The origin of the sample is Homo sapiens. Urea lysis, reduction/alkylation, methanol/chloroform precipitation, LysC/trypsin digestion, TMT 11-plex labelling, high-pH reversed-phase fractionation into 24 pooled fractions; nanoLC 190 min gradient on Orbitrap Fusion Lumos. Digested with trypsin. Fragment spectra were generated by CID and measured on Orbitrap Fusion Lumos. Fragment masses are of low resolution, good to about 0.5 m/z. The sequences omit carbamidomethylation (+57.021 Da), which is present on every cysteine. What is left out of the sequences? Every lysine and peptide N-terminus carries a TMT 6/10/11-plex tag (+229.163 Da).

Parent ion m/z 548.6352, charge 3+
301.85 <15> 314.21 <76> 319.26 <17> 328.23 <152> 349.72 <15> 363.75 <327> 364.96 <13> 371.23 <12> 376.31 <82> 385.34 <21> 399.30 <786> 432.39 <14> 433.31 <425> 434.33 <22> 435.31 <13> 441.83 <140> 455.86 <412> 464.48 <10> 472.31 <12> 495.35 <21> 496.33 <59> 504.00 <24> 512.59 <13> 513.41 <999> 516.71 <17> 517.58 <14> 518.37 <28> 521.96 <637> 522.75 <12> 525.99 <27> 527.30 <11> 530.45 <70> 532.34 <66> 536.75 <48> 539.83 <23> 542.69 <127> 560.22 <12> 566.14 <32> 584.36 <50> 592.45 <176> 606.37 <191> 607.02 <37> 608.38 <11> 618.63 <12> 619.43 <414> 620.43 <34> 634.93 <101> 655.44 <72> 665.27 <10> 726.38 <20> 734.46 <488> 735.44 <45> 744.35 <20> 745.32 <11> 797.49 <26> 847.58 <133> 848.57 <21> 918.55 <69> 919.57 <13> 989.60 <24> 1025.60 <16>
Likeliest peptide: SNSHAAIDWGK [99%]
PTMs: only the fixed ones | Monoisotopic mass: 1642.8833 Da | Precursor error: +0.3 ppm | Intensity explained: 73% | Bonds covered: 8 of 10 | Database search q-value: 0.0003 | Source protein: Transcription elongation factor SPT6 (SUPT6H, Q7KZ85) | Species: Homo sapiens | Neutral mass: 1642.884 Da | Order not fixed by the main ion series: S1-S3
Identified fragments:
* 328.23 = b4++
* 363.75 = b5++
* 376.31 = y1+
* 399.30 = b6++
* 433.31 = y2+
* 434.33 = y2+ iso1
* 455.86 = b7++
* 495.35 = y7++
* 513.41 = b8++
* 518.37 = b3+
* 542.69 = parent-H2O+++
* 606.37 = b9++
* 619.43 = y3+
* 620.43 = y3+ iso1
* 634.93 = b10++
* 726.38 = b5+
* 734.46 = y4+
* 735.44 = y4+ iso1
* 797.49 = b6+
* 847.58 = y5+
* 848.57 = y5+ iso1
* 918.55 = y6+
* 919.57 = y6+ iso1
* 989.60 = y7+
* 1025.60 = b8+